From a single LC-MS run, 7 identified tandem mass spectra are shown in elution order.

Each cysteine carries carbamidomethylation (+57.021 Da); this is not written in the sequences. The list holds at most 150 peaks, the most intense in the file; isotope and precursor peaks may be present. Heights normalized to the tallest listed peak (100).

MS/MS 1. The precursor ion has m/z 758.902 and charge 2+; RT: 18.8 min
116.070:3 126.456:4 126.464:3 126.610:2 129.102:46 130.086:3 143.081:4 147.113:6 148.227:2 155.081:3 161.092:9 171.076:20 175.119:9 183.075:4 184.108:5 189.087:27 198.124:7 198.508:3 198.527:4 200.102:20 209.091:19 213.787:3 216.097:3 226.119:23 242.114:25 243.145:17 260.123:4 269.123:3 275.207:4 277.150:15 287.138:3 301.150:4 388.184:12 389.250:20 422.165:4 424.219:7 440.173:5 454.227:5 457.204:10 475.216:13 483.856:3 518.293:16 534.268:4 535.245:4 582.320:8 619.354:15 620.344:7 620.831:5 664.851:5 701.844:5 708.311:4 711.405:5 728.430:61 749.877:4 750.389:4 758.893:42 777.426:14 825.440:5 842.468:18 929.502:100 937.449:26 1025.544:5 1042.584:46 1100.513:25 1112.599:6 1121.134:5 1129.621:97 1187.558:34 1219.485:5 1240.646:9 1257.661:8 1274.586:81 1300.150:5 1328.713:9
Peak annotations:
y1 +K 147.11
y2 +K 275.21
y3 +N 389.25
y4 +E 518.29
y6 +PL 728.43
y7 +N 842.47
y8 +S 929.50
y9 +I 1042.58
y10 +S 1129.62
y11 +Q 1257.66
y12 +A 1328.71
y12 2+ 664.85
b2 +ST 189.09
b3 +A 260.12
b4 +Q 388.18
b5 +S 475.22
y1-H2O 129.10
y1-NH3 130.09
y6-NH3 711.41
y7-NH3 825.44
y9-NH3 1025.54
y10-NH3 1112.60
y11-NH3 1240.65
y11-H2O 2+ 620.34
y11-NH3 2+ 620.83
b2-H2O 171.08
b3-H2O 242.11
b5-H2O 457.20
a2 161.09
precursor-NH3 2+ 750.39
internal-AQ 200.10
internal-QS 216.10
internal-NK 243.15
internal-TAQ 301.15
internal-NPLE 454.23
internal-PLENK 582.32
Matches:
1. STAQSISNPLENKK (prob. 99%)

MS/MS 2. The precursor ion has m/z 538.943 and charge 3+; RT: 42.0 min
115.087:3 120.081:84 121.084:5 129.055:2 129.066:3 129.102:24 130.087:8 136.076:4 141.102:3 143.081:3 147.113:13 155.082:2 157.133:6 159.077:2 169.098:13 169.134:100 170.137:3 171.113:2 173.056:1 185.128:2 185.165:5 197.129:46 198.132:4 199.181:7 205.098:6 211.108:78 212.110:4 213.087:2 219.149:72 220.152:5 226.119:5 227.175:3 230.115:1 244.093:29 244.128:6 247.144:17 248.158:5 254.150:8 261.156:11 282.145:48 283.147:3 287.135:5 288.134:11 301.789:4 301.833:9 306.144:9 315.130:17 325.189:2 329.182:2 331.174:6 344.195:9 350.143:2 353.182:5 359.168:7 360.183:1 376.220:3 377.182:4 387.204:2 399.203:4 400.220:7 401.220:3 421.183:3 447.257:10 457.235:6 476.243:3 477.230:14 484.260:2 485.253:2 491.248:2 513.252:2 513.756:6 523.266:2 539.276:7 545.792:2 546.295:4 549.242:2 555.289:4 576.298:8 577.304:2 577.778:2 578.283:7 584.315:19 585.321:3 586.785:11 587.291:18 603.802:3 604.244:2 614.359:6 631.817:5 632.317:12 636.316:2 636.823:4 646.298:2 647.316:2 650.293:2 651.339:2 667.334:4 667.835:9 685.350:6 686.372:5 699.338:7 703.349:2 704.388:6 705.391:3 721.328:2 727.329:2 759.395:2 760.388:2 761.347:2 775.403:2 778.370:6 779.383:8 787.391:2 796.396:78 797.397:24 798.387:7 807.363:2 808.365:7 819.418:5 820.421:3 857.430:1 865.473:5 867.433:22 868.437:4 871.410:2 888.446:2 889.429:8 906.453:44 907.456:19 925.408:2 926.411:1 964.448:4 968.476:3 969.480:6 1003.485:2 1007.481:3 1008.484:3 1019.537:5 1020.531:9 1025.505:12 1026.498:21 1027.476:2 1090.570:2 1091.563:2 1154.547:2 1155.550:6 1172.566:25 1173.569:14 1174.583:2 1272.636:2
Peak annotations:
y1 +K 147.11
y2 +T 248.16
y3 +Q 376.22
y4 +A 447.26
y5 +H 584.32
y6 +D 699.34
y7 +P 796.40
y8 +A 867.43
y9 +T 968.48
y10 +G 1025.51
y10 2+ 513.25
y11 +F 1172.57
y11 2+ 586.79
y12 2+ +V 636.32
b2 +VF 247.14
b3 +P 344.20
y1-H2O 129.10
y1-NH3 130.09
y7-H2O 778.37
y10-H2O 1007.48
y11-H2O 1154.55
y11-NH3 1155.55
y11-H2O 2+ 577.78
y11-NH3 2+ 578.28
a2 219.15
internal-GTA 230.12
internal-FGT-H2O 288.13
internal-FGT 306.14
internal-PDH 350.14
internal-FGTA 377.18
internal-PVFG 401.22
internal-APDH 421.18
internal-PDHAQ 549.24
internal-PDHAQT 650.29
Imm-F 120.08
Imm-F isotope 121.08
a2 isotope 220.15
y5 isotope 585.32
y7 isotope 797.40
y8 isotope 868.44
y10-H2O isotope 1008.48
y11 isotope 1173.57
Matches:
1. VFPVFGTAPDHAQTK (prob. 90%)

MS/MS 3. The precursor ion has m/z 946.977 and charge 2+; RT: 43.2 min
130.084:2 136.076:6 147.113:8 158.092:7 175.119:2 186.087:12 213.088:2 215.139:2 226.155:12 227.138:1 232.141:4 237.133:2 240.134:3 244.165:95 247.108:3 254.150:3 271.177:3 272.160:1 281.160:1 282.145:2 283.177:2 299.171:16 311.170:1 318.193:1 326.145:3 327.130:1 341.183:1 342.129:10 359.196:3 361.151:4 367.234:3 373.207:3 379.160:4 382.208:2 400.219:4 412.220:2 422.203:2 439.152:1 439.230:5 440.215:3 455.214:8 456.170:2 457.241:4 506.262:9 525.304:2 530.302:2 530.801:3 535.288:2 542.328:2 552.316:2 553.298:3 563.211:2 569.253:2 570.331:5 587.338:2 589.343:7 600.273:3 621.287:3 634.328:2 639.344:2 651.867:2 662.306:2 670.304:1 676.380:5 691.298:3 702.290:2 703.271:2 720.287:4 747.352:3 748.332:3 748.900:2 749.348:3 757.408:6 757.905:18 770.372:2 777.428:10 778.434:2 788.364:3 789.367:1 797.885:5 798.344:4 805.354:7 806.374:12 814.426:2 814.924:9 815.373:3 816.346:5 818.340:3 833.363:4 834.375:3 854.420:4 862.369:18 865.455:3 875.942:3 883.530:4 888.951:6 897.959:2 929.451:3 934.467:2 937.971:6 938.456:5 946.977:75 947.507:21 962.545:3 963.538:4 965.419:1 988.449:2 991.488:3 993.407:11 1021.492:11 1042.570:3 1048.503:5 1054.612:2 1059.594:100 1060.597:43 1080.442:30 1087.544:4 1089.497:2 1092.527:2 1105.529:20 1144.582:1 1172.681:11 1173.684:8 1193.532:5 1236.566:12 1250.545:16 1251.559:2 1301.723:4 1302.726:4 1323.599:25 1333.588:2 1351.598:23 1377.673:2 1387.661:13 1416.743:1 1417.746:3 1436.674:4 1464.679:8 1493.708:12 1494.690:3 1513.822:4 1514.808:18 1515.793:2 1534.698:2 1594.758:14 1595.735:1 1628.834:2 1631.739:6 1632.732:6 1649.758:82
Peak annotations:
y1 +R 175.12
y2 +G 232.14
y5 +PFI 589.34
y6 +S 676.38
y7 +T 777.43
y9 +GK 962.55
y10 +P 1059.59
y10 2+ 530.30
y11 +L 1172.68
y12 +E 1301.72
y13 +D 1416.74
y14 +P 1513.82
y14 2+ 757.41
y15 2+ +N 814.43
b3 +YTN 379.16
b6 +PDE 720.29
b7 +L 833.36
y1-NH3 158.09
y10-NH3 1042.57
y14-NH3 2+ 748.90
b2-H2O 247.11
b3-H2O 361.15
b7-NH3 816.35
precursor-NH3 2+ 937.97
internal-PGK 283.18
internal-NPD 327.13
internal-PDE 342.13
internal-PDEL 455.21
internal-NPDE 456.17
Imm-Y 136.08
y10 2+ isotope 530.80
y14 2+ isotope 757.91
y7 isotope 778.43
y15 2+ isotope 814.92
y10 isotope 1060.60
y11 isotope 1173.68
y12 isotope 1302.73
y13 isotope 1417.75
Matches:
1. YTNPDELPGKTSPFIGR with an M+1 precursor (prob. 85%)
2. another sequence or form (prob. 15%)

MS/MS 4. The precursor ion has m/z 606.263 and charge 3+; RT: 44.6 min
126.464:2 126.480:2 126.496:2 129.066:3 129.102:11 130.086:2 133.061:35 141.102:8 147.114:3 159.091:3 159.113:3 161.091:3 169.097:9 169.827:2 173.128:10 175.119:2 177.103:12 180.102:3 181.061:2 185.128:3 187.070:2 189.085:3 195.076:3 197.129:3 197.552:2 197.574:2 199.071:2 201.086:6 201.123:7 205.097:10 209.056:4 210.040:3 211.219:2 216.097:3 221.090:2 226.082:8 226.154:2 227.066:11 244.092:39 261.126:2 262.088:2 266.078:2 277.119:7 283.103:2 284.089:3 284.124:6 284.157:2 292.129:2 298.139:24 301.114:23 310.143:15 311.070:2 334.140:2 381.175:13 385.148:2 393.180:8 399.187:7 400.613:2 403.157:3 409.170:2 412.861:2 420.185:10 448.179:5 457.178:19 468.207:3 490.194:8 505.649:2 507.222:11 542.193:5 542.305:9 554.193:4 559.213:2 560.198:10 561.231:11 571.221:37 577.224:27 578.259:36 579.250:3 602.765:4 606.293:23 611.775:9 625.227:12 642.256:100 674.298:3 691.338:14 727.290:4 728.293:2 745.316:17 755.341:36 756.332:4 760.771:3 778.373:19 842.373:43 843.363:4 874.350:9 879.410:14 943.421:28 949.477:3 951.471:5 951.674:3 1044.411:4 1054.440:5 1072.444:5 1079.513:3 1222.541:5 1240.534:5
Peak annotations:
y1 +K 147.11
y2 +M[Dioxidation] 310.14
y3 +M[Oxidation] 457.18
y4 +N 571.22
y5 +A 642.26
y6 +L 755.34
y7 +S 842.37
y8 +T 943.42
b2 +DQ 244.09
b3 +G 301.11
b4 +F 448.18
b5 +E 577.22
b7 +PA 745.32
b8 +E 874.35
y1-H2O 129.10
y1-NH3 130.09
y2-H2O 292.13
y3-CH4SO 393.18
y4-CH4SO 507.22
y4-NH3 554.19
y5-CH4SO 578.26
y5-NH3 625.23
y6-CH4SO 691.34
y7-CH4SO 778.37
y9-H2O 1054.44
y11-H2O 1222.54
y11-H2O 2+ 611.78
b2-H2O 226.08
b2-NH3 227.07
b3-H2O 283.10
b3-NH3 284.09
b5-H2O 559.21
b5-NH3 560.20
a2 216.10
a4 420.19
internal-PA-CO 141.10
internal-TS-CO 161.09
internal-PA 169.10
internal-SL-CO 173.13
internal-GF-CO 177.10
internal-LA 185.13
internal-TS 189.09
internal-AE 201.09
internal-SL 201.12
internal-GF 205.10
internal-FE 277.12
internal-EPA 298.14
internal-M[Oxidation]M[Dioxidation] 311.07
internal-GFE 334.14
internal-PAET 399.19
Matches:
1. DQGFEPAETSLANM[Oxidation]M[Dioxidation]K (prob. 90%)

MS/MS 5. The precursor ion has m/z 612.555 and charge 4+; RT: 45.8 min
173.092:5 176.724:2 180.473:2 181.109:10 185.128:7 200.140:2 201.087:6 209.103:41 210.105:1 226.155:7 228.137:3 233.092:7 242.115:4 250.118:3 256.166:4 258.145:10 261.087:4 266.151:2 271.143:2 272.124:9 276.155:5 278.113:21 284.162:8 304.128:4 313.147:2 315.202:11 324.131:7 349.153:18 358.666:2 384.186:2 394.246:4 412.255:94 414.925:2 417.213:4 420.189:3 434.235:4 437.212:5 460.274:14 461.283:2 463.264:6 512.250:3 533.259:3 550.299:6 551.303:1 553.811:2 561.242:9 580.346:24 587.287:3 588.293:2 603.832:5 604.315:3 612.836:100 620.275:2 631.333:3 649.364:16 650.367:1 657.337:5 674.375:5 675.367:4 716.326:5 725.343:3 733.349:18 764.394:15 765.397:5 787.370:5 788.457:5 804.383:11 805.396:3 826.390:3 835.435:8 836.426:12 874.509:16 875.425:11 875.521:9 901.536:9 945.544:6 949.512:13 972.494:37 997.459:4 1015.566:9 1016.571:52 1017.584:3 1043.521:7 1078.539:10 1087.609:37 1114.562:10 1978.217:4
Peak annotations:
y3 +PAK 315.20
y4 +P 412.26
y6 +PA 580.35
y9 +PKS[Phospho] 972.49
y10 +A 1043.52
y11 +A 1114.56
y13 2+ +AQ 657.34
b2 +YN 278.11
b3 +A 349.15
b6 +LAA 604.32
b7 +E 733.35
b8 +A 804.38
b9 +A 875.43
y2-H2O 200.14
y4-H2O 394.25
y7-H3PO4 649.36
y9-H3PO4 874.51
y10-H3PO4 945.54
b2-NH3 261.09
b6-NH3 587.29
b7-NH3 716.33
b8-NH3 787.37
a2 250.12
internal-AT 173.09
internal-AL 185.13
internal-AE 201.09
internal-PK 226.16
internal-ALA 256.17
internal-PAP 266.15
internal-AAE 272.12
internal-PKS[Phospho]PA 561.24
b6-NH3 isotope 588.29
y7-H3PO4 isotope 650.37
Matches:
1. YNALAAEAAATSAQAAPKS[Phospho]PAPPAK (prob. 95%)

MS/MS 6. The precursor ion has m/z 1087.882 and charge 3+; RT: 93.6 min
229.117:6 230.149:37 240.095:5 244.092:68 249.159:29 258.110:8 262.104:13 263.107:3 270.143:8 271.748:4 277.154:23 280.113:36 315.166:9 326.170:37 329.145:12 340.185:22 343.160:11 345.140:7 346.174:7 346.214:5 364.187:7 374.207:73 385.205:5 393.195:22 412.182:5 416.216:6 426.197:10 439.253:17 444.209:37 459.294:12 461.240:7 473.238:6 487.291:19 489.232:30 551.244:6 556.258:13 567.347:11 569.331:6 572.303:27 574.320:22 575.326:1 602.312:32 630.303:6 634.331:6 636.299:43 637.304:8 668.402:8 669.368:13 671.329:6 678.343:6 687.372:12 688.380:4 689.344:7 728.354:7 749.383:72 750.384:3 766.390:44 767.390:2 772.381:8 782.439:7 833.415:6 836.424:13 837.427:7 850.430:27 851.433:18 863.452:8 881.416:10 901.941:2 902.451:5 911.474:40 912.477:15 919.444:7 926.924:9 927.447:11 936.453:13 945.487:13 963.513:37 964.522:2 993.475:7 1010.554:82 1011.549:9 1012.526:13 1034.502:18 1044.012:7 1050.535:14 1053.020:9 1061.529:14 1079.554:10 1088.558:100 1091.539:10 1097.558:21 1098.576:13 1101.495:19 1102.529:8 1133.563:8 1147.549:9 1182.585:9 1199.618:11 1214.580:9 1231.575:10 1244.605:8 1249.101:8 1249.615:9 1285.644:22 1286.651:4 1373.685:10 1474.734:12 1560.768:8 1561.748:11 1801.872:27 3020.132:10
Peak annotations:
y3 +SSS 280.11
y4 +I 393.20
y5 +Y 556.26
y7 +PL 766.39
y8 +D 881.42
b3 +GGE 244.09
b4 +V 343.16
b5 +T 444.21
b6 +K 572.30
b7 +P 669.37
b8 +L 782.44
b9 +E 911.47
b10 +V 1010.55
b11 +S 1097.56
b13 +TS 1285.64
b16 +STS 1560.77
y3-H2O 262.10
b5-H2O 426.20
b7-H2O 2+ 326.17
b11-H2O 1079.55
b13-H2O 2+ 634.33
b14-NH3 2+ 678.34
b15-H2O 2+ 728.35
b16-NH3 2+ 772.38
b19-H2O 1801.87
b19-NH3 2+ 901.94
b24-NH3 2+ 1182.59
a4 315.17
internal-PLE 340.19
internal-YIS-H2O 346.17
internal-YIS 364.19
internal-PLY 374.21
internal-PLEV 439.25
internal-IFDP 473.24
internal-PLYI 487.29
internal-DPLY 489.23
internal-PLYIS 574.32
y3-H2O isotope 263.11
internal-PLYIS isotope 575.33
y7 isotope 767.39
b9 isotope 912.48
b10 isotope 1011.55
b13 isotope 1286.65
Matches:
1. GGEVTKPLEVSTSSTSGTTSITIFDPLYISSS (prob. 90%)

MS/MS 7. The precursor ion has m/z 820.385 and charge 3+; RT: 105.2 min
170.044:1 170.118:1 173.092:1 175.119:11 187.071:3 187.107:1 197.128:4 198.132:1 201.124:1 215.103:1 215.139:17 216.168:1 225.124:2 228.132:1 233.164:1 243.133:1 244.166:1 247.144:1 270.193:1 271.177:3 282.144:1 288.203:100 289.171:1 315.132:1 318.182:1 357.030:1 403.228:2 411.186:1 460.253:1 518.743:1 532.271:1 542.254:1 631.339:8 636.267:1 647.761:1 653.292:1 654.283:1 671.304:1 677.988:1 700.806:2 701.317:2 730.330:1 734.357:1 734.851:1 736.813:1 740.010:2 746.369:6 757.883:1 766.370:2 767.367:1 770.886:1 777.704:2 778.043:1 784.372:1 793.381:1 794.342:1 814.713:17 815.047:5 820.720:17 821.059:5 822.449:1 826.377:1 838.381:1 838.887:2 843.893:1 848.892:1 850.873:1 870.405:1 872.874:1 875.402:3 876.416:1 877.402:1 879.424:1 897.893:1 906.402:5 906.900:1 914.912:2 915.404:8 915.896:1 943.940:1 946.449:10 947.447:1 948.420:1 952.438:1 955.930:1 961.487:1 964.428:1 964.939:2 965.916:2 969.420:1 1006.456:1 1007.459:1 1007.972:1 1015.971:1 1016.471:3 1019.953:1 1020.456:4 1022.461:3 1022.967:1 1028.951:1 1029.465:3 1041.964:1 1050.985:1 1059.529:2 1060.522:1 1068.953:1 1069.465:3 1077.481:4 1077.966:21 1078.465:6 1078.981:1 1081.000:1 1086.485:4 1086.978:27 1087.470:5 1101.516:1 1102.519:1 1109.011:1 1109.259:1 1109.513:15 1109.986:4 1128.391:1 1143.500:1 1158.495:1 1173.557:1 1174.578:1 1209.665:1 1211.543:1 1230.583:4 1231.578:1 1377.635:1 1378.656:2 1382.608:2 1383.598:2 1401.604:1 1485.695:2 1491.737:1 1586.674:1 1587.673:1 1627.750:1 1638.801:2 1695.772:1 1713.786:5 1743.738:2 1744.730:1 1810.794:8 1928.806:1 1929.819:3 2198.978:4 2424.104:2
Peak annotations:
y1 +R 175.12
y2 +I 288.20
y3 +D 403.23
y4 +E 532.27
y5 +V 631.34
y6 +D 746.37
y7 +E 875.40
y8 +A 946.45
y9 +L 1059.53
y10 +N 1173.56
y11 +G 1230.58
y19 2+ 1109.01
b2 +EI 243.13
b8 969.42
b15 1713.79
y2-H2O 270.19
y2-NH3 271.18
y19-H2O 2198.98
b2-H2O 225.12
b3-H2O 282.14
b10-H2O 1211.54
b12-H2O 1382.61
b15-H2O 1695.77
b16-H2O 1810.79
a2 215.14
precursor-NH3 3+ 814.71
internal-DV-CO 187.11
internal-DV 215.10
internal-NI 228.13
internal-LFG 318.18
precursor-NH3 3+ isotope 815.05
y8 isotope 947.45
y11 isotope 1231.58
Matches:
1. EIGEQNIFLFGNLAEDVEDIR + a potassium ion in place of a proton (+37.956 Da) (site open) (prob. 90%)

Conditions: The sample originates from Sordaria macrospora. Recorded for this sample: strain: R19027 (wild type); genotype: wild type; genome: PRJNA391581; material: mycelium; time: 7 days; medium: BMM liquid medium; method: trypsin digestion, pH 8. Digest: trypsin.